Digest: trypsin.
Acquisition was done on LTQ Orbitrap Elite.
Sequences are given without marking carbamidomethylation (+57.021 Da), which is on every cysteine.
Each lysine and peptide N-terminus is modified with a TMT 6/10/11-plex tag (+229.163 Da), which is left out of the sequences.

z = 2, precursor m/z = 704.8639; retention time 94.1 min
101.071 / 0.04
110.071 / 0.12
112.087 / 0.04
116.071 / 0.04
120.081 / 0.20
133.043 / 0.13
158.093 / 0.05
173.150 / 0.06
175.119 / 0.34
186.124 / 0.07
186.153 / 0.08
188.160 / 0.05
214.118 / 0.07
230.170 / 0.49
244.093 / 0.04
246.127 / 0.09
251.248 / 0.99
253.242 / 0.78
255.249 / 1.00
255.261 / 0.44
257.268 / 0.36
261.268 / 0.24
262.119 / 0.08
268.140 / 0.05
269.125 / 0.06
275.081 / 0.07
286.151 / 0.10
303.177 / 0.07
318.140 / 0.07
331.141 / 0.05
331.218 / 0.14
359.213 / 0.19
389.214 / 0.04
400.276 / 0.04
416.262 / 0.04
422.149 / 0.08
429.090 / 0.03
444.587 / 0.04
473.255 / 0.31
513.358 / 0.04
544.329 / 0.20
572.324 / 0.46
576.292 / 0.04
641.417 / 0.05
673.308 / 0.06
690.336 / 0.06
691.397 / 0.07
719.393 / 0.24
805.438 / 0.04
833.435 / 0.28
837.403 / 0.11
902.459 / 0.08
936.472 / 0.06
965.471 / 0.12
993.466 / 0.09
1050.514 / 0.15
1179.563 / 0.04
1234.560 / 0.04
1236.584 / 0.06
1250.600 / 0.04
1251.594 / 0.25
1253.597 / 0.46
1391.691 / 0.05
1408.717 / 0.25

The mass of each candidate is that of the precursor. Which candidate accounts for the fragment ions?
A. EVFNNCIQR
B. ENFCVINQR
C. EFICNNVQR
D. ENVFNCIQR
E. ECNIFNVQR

The answer is D. The b and y ions that match come to 10 for A, 6 for B, 4 for C, 14 for D and 4 for E.

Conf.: almost certain
Fragment matches: imm. Q at 101.071, imm. R-NH3 at 112.087, imm. F at 120.081, imm. C(cam) at 133.043, y1-NH3 at 158.093, y1 at 175.119, tag ion at 230.170, y2-NH3 at 286.151, y2 at 303.177, a1 at 331.218, b1 at 359.213, y3 at 416.262, internal FNC at 422.149, b2 at 473.255, a3 at 544.329, b3 at 572.324, y4 at 576.292, y5-NH3 at 673.308, y5 at 690.336, a4 at 691.397, b4 at 719.393, a5 at 805.438, b5 at 833.435, y6 at 837.403, y7 at 936.472, a6 at 965.471, b6 at 993.466, y8 at 1050.514, parent at 1408.717